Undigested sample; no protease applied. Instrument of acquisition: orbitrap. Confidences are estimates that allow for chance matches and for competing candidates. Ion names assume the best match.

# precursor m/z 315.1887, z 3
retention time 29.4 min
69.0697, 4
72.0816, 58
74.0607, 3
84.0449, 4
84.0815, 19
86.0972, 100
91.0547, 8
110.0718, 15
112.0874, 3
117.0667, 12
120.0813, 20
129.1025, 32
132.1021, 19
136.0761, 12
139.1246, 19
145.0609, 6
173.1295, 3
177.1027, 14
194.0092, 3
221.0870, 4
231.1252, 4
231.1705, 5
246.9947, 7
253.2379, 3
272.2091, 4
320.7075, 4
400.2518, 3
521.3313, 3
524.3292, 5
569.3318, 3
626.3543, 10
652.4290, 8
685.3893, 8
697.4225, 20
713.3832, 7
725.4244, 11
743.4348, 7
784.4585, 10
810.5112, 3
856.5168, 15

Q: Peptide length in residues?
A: 8 residues.

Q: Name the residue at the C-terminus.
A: It is leucine or isoleucine (L/I).

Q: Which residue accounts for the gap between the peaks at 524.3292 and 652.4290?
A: Gap of 128.0998 observed, consistent with residue mass 128.0950 for lysine (K).

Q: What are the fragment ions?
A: 132.10 y_1; 231.17 y_2; 524.33 y_4; 652.43 y_5; 400.25 y_6++; 856.52 y_7; 145.06 b_2; 713.38 b_6; 117.07 a_2; 685.39 a_6; 521.33 internal-KRHV; 569.33 internal-FKRH; 72.08 imm V; 84.08 imm K-NH3; 86.10 imm L/I; 110.07 imm H; 112.09 imm R-NH3; 120.08 imm F

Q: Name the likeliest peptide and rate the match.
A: SGFKRHVI, probability 0.99

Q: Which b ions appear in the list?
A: b2 and b6.

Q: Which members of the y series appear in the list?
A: y1, y2, y4, y5, y6 and y7.

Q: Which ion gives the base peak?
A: You are looking at imm L/I at m/z 86.0972, which corresponds to the immonium ion of leucine or isoleucine.

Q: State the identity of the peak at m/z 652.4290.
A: The ion observed at m/z 652.4290 is y_5. It represents the last 5 residues (KRHVI), charge 1+.